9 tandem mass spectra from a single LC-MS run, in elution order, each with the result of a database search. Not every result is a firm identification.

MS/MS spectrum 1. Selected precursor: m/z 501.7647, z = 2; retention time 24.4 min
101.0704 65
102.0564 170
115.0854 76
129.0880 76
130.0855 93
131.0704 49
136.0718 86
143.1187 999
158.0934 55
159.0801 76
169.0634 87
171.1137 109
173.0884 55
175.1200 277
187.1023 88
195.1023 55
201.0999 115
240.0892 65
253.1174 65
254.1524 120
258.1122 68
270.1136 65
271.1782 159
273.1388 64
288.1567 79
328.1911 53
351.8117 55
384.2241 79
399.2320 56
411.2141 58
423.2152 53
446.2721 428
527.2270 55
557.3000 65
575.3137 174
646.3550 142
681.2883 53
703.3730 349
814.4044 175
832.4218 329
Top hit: GIEGAEGTLR
Estimated confidence: 0.99
Alternative assignments: none
Mods: none | Elemental formula: C41H71N13O16 | Monoisotopic mass: 1001.5142 Da | Intensity explained: 66%
Assigned peaks: {"Imm-E": 102.0564, "a2": 143.1187, "y1-NH3": 158.0934, "b2": 171.1137, "y1": 175.1200, "y2-NH3": 271.1782, "y5++": 288.1567, "y4": 446.2721, "y5-H2O": 557.3000, "y5": 575.3137, "y6": 646.3550, "y7": 703.3730, "y8-H2O": 814.4044, "y8": 832.4218}

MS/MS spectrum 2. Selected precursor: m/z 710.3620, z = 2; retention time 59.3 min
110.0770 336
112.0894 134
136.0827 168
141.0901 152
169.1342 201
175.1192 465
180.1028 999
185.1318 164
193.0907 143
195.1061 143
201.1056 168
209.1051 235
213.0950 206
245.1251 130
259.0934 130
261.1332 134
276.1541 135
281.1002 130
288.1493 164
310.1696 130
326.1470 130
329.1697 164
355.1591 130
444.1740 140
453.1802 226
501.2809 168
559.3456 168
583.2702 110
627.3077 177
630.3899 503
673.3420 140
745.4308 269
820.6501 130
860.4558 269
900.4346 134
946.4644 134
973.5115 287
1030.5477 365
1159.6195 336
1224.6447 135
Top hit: LM[Oxidation]EGLDDAGLTLR
Estimated confidence: 0.99
Alternative assignments: none
Mods: oxidation on M2 | Elemental formula: C59H102N16O22S | Monoisotopic mass: 1418.7075 Da | Intensity explained: 24%
Assigned peaks: {"y1": 175.1192, "y5": 559.3456, "y6": 630.3899, "y7": 745.4308, "y8": 860.4558, "y10": 1030.5477}

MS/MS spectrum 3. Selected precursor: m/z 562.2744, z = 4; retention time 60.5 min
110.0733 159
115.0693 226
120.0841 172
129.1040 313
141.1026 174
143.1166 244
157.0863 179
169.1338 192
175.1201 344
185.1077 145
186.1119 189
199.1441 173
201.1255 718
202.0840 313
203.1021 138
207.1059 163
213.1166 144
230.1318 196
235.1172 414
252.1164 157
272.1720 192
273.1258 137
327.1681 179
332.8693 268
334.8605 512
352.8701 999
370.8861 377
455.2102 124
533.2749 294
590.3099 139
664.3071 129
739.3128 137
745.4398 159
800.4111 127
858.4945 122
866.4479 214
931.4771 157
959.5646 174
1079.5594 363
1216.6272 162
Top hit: DLEVEHFDTKTPVAMAEGTR
Estimated confidence: 0.60
Alternative assignments: none
Assigned peaks: {"Imm-H": 110.0733, "y1": 175.1201, "a2": 201.1255, "y5": 533.2749, "y6": 664.3071, "y9": 931.4771}

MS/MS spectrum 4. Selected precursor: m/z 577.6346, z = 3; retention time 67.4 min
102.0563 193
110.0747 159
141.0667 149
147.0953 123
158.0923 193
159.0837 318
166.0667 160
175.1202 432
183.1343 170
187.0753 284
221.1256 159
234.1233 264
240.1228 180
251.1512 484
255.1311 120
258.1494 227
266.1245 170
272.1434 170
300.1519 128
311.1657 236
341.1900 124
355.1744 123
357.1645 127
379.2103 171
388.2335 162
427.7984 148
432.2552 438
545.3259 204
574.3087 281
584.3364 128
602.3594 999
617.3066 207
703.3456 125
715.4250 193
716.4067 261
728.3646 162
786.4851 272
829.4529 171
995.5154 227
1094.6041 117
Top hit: GELSSEQVDALGLSAVR
Estimated confidence: 0.90
Alternative assignments: none
Mods: none | Elemental formula: C72H123N21O28 | Monoisotopic mass: 1729.8846 Da | Intensity explained: 30%
Assigned peaks: {"Imm-E": 102.0563, "y1-NH3": 158.0923, "y1": 175.1202, "b3": 300.1519, "y4": 432.2552, "y6": 602.3594, "y8": 786.4851}

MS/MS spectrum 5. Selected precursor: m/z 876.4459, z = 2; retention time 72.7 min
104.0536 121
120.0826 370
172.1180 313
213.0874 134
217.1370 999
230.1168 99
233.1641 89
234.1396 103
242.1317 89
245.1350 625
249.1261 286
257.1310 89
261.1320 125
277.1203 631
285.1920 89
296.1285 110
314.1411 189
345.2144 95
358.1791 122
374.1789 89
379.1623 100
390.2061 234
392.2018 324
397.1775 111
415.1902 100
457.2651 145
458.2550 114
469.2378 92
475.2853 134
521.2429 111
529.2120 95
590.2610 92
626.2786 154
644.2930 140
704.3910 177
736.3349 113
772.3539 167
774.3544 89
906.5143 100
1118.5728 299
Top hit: MIFELPDTTTQQISK
Estimated confidence: 0.90
Alternative assignments: none
Mods: none | Elemental formula: C77H126N18O26S | Monoisotopic mass: 1750.8811 Da | Intensity explained: 61%
Assigned peaks: {"Imm-M": 104.0536, "Imm-F": 120.0826, "internal-PD": 213.0874, "a2": 217.1370, "b2": 245.1350, "internal-FE-CO": 249.1261, "internal-FE": 277.1203, "internal-IFE": 390.2061, "b3": 392.2018, "y4-NH3": 458.2550, "y4": 475.2853, "b4": 521.2429, "internal-PDTTTQ": 644.2930, "y6": 704.3910, "y10": 1118.5728}

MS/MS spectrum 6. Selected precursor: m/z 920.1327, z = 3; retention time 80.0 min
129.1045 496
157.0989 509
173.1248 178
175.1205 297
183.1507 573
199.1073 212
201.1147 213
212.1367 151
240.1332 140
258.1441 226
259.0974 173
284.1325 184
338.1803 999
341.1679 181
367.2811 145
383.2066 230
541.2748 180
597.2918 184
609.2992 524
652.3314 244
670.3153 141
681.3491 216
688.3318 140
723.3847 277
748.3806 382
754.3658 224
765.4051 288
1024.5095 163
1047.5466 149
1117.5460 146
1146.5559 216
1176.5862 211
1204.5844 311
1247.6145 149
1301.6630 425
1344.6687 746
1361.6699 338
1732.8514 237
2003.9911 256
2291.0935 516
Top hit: GVTPIGTEATVEEIPAELADRAAEYR
Estimated confidence: 0.90
Alternative assignments: none
Mods: none | Elemental formula: C119H192N32O43 | Monoisotopic mass: 2757.3821 Da | Intensity explained: 67%
Assigned peaks: {"a2": 129.1045, "b2": 157.0989, "y1": 175.1205, "internal-TP": 199.1073, "b3-H2O": 240.1332, "b3": 258.1441, "y2": 338.1803, "y6++": 383.2066, "y10++": 597.2918, "y5": 609.2992, "y12++": 681.3491, "y6-NH3": 748.3806, "y6": 765.4051, "y20++": 1117.5460, "y10-NH3": 1176.5862, "y11-NH3": 1247.6145, "y24++": 1301.6630, "y12-NH3": 1344.6687, "y12": 1361.6699, "y15": 1732.8514, "y18": 2003.9911, "y21": 2291.0935}

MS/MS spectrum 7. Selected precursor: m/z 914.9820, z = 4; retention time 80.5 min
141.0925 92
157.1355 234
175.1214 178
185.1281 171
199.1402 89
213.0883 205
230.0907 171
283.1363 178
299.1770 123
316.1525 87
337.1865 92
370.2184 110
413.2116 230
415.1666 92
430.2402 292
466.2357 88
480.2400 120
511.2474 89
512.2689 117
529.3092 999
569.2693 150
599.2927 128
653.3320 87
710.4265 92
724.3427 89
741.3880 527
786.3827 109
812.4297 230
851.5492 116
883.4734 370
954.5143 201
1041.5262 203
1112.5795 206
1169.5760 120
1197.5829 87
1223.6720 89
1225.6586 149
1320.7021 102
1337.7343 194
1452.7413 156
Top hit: AINDNAADDIRVLVVGNPANTNALIASAAAPDVPASR
Estimated confidence: 0.90
Alternative assignments: none
Mods: none | Elemental formula: C155H258N48O54 | Monoisotopic mass: 3655.8918 Da | Intensity explained: 67%
Assigned peaks: {"a2": 157.1355, "y1": 175.1214, "b2": 185.1281, "internal-PD": 213.0883, "b3": 299.1770, "y4-NH3": 413.2116, "y4": 430.2402, "y11-H2O++": 512.2689, "y5": 529.3092, "internal-PANTNA": 569.2693, "y7": 741.3880, "y8": 812.4297, "y9": 883.4734, "y10": 954.5143, "y11": 1041.5262, "y12": 1112.5795, "b11": 1169.5760, "y13": 1225.6586, "y14-H2O": 1320.7021}

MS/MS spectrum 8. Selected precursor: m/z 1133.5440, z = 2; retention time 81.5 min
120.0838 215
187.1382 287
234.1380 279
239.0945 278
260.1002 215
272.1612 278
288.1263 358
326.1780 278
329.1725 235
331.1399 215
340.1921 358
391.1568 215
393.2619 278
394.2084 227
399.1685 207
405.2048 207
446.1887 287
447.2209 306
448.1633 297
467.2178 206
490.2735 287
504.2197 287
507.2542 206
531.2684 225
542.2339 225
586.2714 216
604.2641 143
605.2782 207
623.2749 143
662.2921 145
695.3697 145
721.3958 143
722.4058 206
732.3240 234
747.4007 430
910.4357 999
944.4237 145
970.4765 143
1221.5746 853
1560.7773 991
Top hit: IFDAGMAPELPVDYQEFAPR
Estimated confidence: 0.90
Alternative assignments: none
Mods: none | Elemental formula: C104H152N24O31S | Monoisotopic mass: 2265.0776 Da | Intensity explained: 27%
Assigned peaks: {"y3-NH3": 326.1780, "internal-AGMA": 331.1399, "internal-FDAG": 391.1568, "b4": 447.2209, "y4": 490.2735, "y7": 910.4357, "y10": 1221.5746}

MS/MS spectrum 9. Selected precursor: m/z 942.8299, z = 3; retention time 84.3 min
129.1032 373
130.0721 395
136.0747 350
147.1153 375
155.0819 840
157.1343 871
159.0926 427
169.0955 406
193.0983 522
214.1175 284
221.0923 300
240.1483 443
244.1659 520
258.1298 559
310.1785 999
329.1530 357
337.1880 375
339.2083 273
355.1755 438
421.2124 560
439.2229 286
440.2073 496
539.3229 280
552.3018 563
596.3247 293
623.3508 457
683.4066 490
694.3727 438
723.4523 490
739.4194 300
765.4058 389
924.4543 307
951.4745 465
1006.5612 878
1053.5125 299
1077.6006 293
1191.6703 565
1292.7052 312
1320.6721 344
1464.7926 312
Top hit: AIPGLSVLRPADANETAQAWAAALEYK
Estimated confidence: 0.90
Alternative assignments: none
Mods: none | Elemental formula: C127H200N34O39 | Monoisotopic mass: 2825.4712 Da | Intensity explained: 40%
Assigned peaks: {"y1-H2O": 129.1032, "Imm-Y": 136.0747, "y1": 147.1153, "a2": 157.1343, "Imm-W": 159.0926, "y2": 310.1785, "b4": 339.2083, "y3-H2O": 421.2124, "y3": 439.2229, "b6": 539.3229, "y4": 552.3018, "y5": 623.3508, "y6": 694.3727, "y7": 765.4058, "y8": 951.4745}

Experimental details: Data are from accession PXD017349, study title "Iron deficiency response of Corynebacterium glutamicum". The biological source of the sample is Corynebacterium glutamicum ATCC 13032. Recorded for this sample: strain: ATCC 13032; genotype: wild type; material: cells; medium: glucose minimal medium; time: late exponential phase; treatment: regular iron; dose: 36 µM iron. The enzyme used for digestion was trypsin. Mass spectrometer: TripleTOF 6600.